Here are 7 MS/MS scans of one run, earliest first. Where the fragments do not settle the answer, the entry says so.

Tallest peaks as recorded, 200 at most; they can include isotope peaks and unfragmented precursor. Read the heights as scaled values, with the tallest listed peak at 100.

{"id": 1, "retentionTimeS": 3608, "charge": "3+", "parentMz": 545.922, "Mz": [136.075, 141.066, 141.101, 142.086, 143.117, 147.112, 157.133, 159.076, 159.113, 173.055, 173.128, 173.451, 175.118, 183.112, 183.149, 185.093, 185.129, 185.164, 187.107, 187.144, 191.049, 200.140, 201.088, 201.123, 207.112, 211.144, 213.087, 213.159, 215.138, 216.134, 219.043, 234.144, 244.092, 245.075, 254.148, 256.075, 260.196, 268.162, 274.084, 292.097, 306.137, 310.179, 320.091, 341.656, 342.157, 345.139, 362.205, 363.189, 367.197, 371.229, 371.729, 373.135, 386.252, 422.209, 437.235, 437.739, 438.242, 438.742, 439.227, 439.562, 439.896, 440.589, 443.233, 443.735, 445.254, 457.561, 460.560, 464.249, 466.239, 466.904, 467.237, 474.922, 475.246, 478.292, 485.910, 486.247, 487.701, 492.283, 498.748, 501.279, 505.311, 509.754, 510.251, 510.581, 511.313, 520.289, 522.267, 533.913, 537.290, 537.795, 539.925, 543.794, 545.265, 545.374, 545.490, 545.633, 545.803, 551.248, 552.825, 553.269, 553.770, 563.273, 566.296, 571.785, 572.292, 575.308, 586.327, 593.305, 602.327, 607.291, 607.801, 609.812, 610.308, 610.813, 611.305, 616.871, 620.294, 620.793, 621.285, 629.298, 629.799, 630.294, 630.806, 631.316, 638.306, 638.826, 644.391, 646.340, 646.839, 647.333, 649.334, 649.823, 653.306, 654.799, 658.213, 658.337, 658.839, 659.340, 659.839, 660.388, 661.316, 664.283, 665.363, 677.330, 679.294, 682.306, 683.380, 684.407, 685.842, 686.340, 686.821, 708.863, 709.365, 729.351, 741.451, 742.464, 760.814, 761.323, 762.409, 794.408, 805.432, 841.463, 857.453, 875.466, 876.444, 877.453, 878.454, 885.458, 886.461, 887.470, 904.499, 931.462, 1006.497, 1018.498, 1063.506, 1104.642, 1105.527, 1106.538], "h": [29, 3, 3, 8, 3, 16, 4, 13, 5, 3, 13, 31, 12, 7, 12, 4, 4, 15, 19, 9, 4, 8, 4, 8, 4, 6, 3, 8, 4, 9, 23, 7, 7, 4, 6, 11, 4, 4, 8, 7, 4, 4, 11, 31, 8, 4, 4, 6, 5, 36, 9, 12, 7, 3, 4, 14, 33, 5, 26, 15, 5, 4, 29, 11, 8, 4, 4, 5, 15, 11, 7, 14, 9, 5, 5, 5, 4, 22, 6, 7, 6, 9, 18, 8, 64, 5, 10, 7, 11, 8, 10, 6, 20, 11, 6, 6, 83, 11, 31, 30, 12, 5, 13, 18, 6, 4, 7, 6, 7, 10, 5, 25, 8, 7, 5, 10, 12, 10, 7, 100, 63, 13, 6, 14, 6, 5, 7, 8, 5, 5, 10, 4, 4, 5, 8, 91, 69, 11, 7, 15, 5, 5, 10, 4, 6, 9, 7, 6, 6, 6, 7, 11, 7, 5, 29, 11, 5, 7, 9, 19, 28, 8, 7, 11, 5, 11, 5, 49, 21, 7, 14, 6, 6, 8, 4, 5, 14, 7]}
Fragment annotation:
147.112,y1 +K
310.179,y2 +Y
367.197,y3 +G
566.296,y5 +AQ
665.363,y6 +V
794.408,y7 +E
931.462,y8 +H
466.239,y8(2+)
1018.498,y9 +S
509.754,y9(2+)
1105.527,y10 +S
553.269,y10(2+)
609.812,y11(2+) +L
658.337,y12(2+) +P
439.227,y12(3+)
708.863,y13(2+) +T
219.043,b2 +C[+58.0055]G
320.091,b3 +T
649.334,y12-H2O(2+)
649.823,y12-NH3(2+)
191.049,a2
292.097,a3
522.267,PLSSH internal
136.075,imm Y
439.562,y12(3+) M+1
439.896,y12(3+) M+2
553.770,y10(2+) M+1
610.308,y11(2+) M+1
610.813,y11(2+) M+2
658.839,y12(2+) M+1
659.340,y12(2+) M+2
659.839,y12(2+) M+3
709.365,y13(2+) M+1
1106.538,y10 M+1
Peptide: C[+58.0055]GTPLSSHEVAQGYK via the M+1 peak
Conf.: fairly high

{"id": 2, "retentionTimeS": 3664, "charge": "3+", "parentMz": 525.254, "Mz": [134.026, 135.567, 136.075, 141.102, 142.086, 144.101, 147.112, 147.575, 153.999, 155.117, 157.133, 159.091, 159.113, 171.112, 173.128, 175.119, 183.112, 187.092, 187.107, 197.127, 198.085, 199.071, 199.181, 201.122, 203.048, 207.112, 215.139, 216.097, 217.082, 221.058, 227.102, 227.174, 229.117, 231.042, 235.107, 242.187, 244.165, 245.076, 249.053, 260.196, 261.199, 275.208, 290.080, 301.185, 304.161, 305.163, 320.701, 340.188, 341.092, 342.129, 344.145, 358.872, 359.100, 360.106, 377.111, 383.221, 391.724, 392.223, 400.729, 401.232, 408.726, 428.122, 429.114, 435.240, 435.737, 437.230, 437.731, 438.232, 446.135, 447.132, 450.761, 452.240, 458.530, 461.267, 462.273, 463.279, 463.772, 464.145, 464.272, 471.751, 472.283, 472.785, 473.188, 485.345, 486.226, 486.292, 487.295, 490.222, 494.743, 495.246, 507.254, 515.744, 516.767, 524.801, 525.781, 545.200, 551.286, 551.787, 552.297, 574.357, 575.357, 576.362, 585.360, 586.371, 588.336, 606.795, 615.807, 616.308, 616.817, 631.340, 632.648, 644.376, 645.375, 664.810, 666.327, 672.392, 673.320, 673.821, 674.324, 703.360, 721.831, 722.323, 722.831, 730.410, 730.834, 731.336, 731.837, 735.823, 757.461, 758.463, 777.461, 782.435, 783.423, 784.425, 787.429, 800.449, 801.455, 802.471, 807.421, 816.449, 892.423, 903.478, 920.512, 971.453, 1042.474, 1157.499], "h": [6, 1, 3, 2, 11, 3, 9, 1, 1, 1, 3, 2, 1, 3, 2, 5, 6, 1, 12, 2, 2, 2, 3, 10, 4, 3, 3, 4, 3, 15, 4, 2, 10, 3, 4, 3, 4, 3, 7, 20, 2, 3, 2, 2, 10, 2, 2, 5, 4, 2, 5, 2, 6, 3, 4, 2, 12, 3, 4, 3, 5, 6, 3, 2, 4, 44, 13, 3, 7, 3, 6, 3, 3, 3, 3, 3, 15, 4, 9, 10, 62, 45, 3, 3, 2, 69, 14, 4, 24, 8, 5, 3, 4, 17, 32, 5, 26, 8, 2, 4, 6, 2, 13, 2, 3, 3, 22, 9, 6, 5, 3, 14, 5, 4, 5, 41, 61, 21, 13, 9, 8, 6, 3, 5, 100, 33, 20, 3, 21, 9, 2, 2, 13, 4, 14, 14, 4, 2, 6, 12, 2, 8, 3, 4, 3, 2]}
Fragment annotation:
175.119,y1 +R
304.161,y2 +E
490.222,y4 +GE
437.230,y7(2+) +NIR
494.743,y8(2+) +N[Deamidated]
551.286,y9(2+) +L
615.807,y10(2+) +E
673.320,y11(2+) +D
730.834,y12(2+) +D
229.117,b2 +ID
344.145,b3 +D
473.188,b4 +E
971.453,y8-NH3
486.226,y8-NH3(2+)
664.810,y11-NH3(2+)
721.831,y12-H2O(2+)
722.323,y12-NH3(2+)
201.122,a2
360.106,DDE internal
305.163,y2 M+1
437.731,y7(2+) M+1
438.232,y7(2+) M+2
495.246,y8(2+) M+1
551.787,y9(2+) M+1
616.308,y10(2+) M+1
673.821,y11(2+) M+1
674.324,y11(2+) M+2
722.831,y12-NH3(2+) M+1
731.336,y12(2+) M+1
731.837,y12(2+) M+2
Peptide: IDDELN[Deamidated]NIRGEER
Conf.: fairly high
Modified residues: deamidation on N6; Bonds covered: 9 of 12; Taxon: Enterocloster citroniae

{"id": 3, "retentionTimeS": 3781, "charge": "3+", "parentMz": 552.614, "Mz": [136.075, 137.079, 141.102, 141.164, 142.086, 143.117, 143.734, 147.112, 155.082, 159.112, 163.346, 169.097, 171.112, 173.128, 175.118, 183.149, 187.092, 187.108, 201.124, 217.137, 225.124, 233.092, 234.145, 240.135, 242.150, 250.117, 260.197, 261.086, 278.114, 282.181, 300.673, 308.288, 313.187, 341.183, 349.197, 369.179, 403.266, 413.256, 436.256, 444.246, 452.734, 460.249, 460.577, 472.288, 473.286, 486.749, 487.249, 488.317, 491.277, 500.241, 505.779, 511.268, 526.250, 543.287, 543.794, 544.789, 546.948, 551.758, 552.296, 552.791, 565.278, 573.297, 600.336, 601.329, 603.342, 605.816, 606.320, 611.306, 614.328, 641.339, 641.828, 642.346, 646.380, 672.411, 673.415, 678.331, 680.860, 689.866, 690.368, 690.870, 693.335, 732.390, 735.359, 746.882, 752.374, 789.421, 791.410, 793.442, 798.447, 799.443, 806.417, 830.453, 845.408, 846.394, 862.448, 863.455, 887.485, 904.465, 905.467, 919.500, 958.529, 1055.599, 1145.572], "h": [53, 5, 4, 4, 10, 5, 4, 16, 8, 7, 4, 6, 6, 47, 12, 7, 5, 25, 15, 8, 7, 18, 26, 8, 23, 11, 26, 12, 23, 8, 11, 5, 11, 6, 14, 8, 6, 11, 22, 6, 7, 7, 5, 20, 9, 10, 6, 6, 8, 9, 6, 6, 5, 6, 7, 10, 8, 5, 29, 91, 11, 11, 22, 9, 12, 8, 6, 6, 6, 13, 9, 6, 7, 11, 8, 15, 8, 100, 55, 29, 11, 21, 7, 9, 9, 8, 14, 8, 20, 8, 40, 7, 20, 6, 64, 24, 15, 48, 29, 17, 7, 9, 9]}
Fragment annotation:
147.112,y1 +K
234.145,y2 +S
505.779,y8(2+)
605.816,y10(2+) +AE
641.339,y11(2+) +A
689.866,y12(2+) +P
746.882,y13(2+) +N
278.114,b2 +YN
444.246,y4-H2O
680.860,y12-H2O(2+)
261.086,b2-NH3
250.117,a2
240.135,PAA internal
369.179,PAAE internal
136.075,imm Y
137.079,imm Y M+1
606.320,y10(2+) M+1
690.368,y12(2+) M+1
690.870,y12(2+) M+2
Peptide: YNPAAEK[Carboxymethyl]KFSLDSK
Conf.: very low
Next best: YNPAAEKK[Carboxymethyl]FSLDSK [very low]
The site of the modification is ambiguous.

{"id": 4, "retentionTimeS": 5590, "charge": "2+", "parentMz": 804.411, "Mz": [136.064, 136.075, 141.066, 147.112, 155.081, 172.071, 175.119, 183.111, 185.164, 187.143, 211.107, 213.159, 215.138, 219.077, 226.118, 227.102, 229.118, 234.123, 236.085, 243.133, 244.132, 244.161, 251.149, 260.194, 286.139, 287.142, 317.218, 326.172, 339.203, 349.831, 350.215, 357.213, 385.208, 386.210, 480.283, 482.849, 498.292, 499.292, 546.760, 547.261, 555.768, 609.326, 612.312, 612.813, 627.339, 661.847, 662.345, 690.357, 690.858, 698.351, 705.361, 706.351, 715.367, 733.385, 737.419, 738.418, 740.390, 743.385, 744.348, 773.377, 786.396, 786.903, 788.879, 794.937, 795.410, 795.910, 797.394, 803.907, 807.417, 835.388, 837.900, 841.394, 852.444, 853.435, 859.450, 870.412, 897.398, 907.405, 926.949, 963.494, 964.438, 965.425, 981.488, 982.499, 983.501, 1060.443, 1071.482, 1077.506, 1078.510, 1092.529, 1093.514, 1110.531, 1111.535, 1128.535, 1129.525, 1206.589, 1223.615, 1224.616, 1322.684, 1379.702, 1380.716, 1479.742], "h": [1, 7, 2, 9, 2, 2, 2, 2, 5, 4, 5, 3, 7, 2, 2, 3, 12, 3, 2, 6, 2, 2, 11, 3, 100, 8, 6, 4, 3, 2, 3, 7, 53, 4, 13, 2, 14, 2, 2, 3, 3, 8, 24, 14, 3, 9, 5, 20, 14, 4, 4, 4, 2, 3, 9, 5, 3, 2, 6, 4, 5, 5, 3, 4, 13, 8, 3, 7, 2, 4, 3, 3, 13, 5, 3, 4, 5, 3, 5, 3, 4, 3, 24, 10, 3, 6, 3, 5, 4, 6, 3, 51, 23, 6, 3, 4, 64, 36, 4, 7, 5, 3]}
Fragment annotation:
147.112,y1 +K
260.194,y2 +I
317.218,y3 +G
480.283,y4 +Y
609.326,y5 +E
737.419,y6 +K
852.444,y7 +D
981.488,y8 +E
1110.531,y9 +E
555.768,y9(2+)
1223.615,y10 +I
612.312,y10(2+)
1322.684,y11 +V
661.847,y11(2+)
1379.702,y12 +G
690.357,y12(2+)
229.118,b2 +[Formyl]-TV
286.139,b3 +G
385.208,b4 +V
498.292,b5 +I
627.339,b6 +E
1128.535,b10
1092.529,y9-H2O
1093.514,y9-NH3
546.760,y9-H2O(2+)
547.261,y9-NH3(2+)
1206.589,y10-NH3
211.107,b2-H2O
357.213,a4
795.410,prec-H2O(2+)
185.164,VI-CO internal
213.159,VI internal
215.138,IE-CO internal
243.133,IE internal
136.075,imm Y
287.142,b3 M+1
386.210,b4 M+1
499.292,b5 M+1
612.813,y10(2+) M+1
662.345,y11(2+) M+1
690.858,y12(2+) M+1
738.418,y6 M+1
795.910,prec-H2O(2+) M+1
982.499,y8 M+1
983.501,y8 M+2
1111.535,y9 M+1
1224.616,y10 M+1
1380.716,y12 M+1
Peptide: [Formyl]-TVGVIEEDKEYGIK
Conf.: fairly high
Modified residues: formylation on the N-terminus; Bonds covered: 12 of 13

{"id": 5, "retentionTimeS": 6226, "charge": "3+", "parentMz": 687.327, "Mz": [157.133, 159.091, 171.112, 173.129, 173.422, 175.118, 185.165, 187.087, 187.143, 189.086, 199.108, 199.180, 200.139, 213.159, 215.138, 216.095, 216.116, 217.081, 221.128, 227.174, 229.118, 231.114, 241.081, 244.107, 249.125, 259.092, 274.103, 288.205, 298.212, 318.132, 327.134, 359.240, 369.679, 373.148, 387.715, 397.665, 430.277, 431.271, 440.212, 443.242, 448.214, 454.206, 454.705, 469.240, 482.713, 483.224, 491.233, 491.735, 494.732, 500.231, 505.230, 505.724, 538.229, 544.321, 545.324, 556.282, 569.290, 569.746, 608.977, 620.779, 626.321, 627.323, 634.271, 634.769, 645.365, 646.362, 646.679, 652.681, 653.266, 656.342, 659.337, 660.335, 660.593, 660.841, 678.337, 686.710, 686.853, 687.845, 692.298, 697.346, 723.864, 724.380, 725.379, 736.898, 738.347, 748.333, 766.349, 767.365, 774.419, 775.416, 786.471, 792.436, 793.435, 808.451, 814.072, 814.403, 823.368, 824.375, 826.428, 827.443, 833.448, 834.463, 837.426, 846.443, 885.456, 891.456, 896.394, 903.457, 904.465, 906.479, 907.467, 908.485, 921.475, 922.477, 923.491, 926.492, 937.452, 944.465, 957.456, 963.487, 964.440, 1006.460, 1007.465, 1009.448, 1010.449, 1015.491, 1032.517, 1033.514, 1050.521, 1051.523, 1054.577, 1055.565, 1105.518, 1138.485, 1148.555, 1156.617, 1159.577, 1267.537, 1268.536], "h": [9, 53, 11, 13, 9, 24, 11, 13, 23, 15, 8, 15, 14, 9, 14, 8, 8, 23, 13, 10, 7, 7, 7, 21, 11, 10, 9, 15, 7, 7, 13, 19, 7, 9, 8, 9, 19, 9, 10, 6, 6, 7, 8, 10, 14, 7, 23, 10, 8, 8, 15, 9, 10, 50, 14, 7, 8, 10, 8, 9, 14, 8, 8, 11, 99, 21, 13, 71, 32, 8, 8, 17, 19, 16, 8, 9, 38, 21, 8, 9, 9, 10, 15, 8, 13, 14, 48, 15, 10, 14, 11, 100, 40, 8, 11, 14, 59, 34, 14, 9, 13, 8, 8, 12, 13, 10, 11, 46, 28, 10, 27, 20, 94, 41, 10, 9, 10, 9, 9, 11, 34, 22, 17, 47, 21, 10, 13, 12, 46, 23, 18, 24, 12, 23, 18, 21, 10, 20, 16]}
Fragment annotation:
175.118,y1 +R
288.205,y2 +I
359.240,y3 +A
430.277,y4 +A
544.321,y5 +N
645.365,y6 +T
792.436,y7 +F
921.475,y8 +E
1050.521,y9 +E
937.452,y16(2+)
538.229,b5
653.266,b6 +D
327.134,b6(2+)
766.349,b7 +I
823.368,b8 +G
1009.448,b9 +W
505.230,b9(2+)
1138.485,b10 +E
569.746,b10(2+)
1267.537,b11 +E
634.271,b11(2+)
774.419,y7-H2O
775.416,y7-NH3
387.715,y7-H2O(2+)
903.457,y8-H2O
1032.517,y9-H2O
318.132,b6-H2O(2+)
748.333,b7-H2O
171.112,IG internal
221.128,FT-CO internal
229.118,DI internal
231.114,FT-H2O internal
241.081,EE-H2O internal
244.107,GW internal
249.125,FT internal
259.092,EE internal
373.148,GWE internal
159.091,imm W
545.324,y5 M+1
634.769,b11(2+) M+1
793.435,y7 M+1
824.375,b8 M+1
904.465,y8-H2O M+1
922.477,y8 M+1
1010.449,b9 M+1
1033.514,y9-H2O M+1
1051.523,y9 M+1
1268.536,b11 M+1
Peptide: ANSHQDIGWEEFTNAAIR via the M+1 peak
Conf.: high
Modified residues: none; Bonds covered: 14 of 17; Taxon: [Clostridium] asparagiforme

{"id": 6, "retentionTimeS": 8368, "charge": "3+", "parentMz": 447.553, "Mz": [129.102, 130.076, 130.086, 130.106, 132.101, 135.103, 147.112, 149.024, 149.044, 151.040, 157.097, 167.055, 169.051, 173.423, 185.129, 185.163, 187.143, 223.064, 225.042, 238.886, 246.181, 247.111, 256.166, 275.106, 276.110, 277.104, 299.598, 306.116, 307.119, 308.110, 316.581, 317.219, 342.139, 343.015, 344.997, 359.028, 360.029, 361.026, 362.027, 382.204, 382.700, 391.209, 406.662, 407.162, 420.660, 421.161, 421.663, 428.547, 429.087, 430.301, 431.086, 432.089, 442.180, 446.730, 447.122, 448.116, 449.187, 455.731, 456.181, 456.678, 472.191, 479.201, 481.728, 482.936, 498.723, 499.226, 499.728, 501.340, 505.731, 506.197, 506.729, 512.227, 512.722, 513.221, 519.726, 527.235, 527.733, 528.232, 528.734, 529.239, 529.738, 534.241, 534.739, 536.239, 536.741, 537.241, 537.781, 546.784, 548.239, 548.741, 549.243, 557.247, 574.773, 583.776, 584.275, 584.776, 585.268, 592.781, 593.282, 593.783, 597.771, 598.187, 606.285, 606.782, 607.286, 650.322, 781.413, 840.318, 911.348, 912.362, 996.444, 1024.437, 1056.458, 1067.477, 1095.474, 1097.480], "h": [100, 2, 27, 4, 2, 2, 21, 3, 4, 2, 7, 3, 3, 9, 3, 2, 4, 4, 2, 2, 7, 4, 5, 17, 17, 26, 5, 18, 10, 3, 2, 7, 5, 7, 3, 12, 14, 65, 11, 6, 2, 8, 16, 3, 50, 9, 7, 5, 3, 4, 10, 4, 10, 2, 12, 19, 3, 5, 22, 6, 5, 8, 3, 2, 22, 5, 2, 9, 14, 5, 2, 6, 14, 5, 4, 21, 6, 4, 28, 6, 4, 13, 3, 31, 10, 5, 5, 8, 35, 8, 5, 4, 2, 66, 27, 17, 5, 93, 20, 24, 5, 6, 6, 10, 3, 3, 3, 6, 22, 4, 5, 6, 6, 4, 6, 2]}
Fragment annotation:
147.112,y1 +K
246.181,y2 +V
317.219,y3 +A
430.301,y4 +I
501.340,y5 +A
455.731,y8(2+) +E[+37.9469]IE
536.239,y9(2+) +C[+58.0055]
592.781,y10(2+) +L
428.547,y11(3+) +V
157.097,b2 +GV
598.187,b5 +LC[+58.0055]E[+37.9469]
840.318,b7 +IE
911.348,b8 +A
1024.437,b9 +I
1095.474,b10 +A
130.086,y1-NH3
527.235,y9-H2O(2+)
583.776,y10-H2O(2+)
129.102,a2
996.444,a9
1067.477,a10
185.129,AI internal
247.111,LC[+58.0055]-CO internal
256.166,AIA internal
275.106,LC[+58.0055] internal
130.106,a2 M+1
527.733,y9-H2O(2+) M+1
528.232,y9-H2O(2+) M+2
536.741,y9(2+) M+1
537.241,y9(2+) M+2
584.275,y10-H2O(2+) M+1
584.776,y10-H2O(2+) M+2
593.282,y10(2+) M+1
593.783,y10(2+) M+2
Peptide: GVLC[Carboxymethyl]EIEAIAVK with a calcium ion in place of two protons (+37.947 Da); the site is not settled
Conf.: low

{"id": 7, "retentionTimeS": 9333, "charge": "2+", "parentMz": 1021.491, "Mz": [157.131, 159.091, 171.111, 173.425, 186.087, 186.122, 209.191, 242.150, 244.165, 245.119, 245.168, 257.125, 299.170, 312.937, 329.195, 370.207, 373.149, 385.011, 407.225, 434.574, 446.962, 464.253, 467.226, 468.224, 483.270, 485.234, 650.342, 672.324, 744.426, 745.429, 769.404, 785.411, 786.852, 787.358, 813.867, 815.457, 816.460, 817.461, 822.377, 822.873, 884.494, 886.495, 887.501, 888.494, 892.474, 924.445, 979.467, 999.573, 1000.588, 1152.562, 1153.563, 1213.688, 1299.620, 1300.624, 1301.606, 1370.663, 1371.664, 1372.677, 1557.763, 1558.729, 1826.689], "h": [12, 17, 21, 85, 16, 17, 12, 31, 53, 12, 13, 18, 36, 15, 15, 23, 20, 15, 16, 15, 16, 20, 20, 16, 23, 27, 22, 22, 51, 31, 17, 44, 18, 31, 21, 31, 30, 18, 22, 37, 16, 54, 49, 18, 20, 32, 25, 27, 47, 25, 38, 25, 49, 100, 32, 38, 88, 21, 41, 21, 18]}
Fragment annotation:
244.165,y2 +PK
407.225,y3 +Y
464.253,y4 +G
650.342,y6 +SV
892.474,y8 +LE
1152.562,y10 +EM
1299.620,y11 +F
1370.663,y12 +A
171.111,b2 +IG
299.170,b3 +Q
370.207,b4 +A
485.234,b5 +D
467.226,b5-H2O
257.125,GQA internal
373.149,ADW internal
159.091,imm W
245.168,y2 M+1
1153.563,y10 M+1
1300.624,y11 M+1
1371.664,y12 M+1
1372.677,y12 M+2
Peptide: IGQADWAFEMLESVGYPK via the M+1 peak
Conf.: high
Modified residues: none; Bonds covered: 12 of 17; Taxon: [Clostridium] asparagiforme

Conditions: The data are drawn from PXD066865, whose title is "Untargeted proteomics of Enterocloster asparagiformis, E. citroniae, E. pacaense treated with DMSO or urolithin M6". Sample conditions: material: cell lysate; treatment: vehicle (DMSO); time: 4 h. Protein digestion was performed with trypsin. Instrument | Orbitrap Fusion.